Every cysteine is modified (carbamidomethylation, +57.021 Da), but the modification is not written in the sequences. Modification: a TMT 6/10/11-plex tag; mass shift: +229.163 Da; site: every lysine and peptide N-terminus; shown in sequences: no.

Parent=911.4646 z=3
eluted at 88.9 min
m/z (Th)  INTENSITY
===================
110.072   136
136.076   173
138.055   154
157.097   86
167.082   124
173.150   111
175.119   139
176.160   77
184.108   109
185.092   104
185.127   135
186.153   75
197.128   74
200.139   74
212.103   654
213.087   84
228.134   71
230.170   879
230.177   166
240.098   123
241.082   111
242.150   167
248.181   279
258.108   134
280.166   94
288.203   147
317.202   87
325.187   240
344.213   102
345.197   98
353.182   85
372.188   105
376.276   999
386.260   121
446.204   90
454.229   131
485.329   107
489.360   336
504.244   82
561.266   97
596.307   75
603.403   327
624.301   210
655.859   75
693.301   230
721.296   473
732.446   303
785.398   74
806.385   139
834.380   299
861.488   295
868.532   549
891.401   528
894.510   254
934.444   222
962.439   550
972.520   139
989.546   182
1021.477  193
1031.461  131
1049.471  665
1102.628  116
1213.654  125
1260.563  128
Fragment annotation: 157.097 internal SP-CO; 167.082 internal SP-H2O; 184.108 internal PN-CO; 185.092 internal SP; 200.139 internal NL-CO; 212.103 internal PN; 228.134 internal NL; 230.170 whole tag; 240.098 internal EQ-H2O; 242.150 internal QL; 258.108 internal EQ; 325.187 internal PNL; 344.213 b(1); 376.276 y(1); 454.229 internal PNLE; 489.360 y(2); 504.244 b(2); 561.266 b(3); 603.403 y(3); 693.301 a(4); 721.296 b(4); 732.446 y(4); 806.385 a(5); 834.380 b(5); 861.488 y(5); 891.401 b(6); 934.444 a(7); 962.439 b(7); 972.520 y(6)-NH3; 989.546 y(6); 1021.477 a(8); 1031.461 b(8)-H2O; 1049.471 b(8); 1102.628 y(7); 1213.654 y(8)-NH3; 1260.563 b(10)
Peptide call: NCGCLGASPNLEQLQEENLK
How sure: near certain
PTMs: only the fixed ones
Theoretical neutral mass: 2731.3675 Da
Error: +1.6 ppm
Explained intensity: 71%
Bond coverage: 16 of 19
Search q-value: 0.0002
Measured neutral mass: 2731.372 Da
Residues the ladder does not order: P9-N10, L11-Q13

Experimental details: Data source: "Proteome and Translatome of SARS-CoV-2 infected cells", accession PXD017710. This one is from Homo sapiens. Sample conditions: run type: fraction series; material: cells; fraction: 4. The digesting enzyme was trypsin. Acquisition: HCD on Q Exactive HF.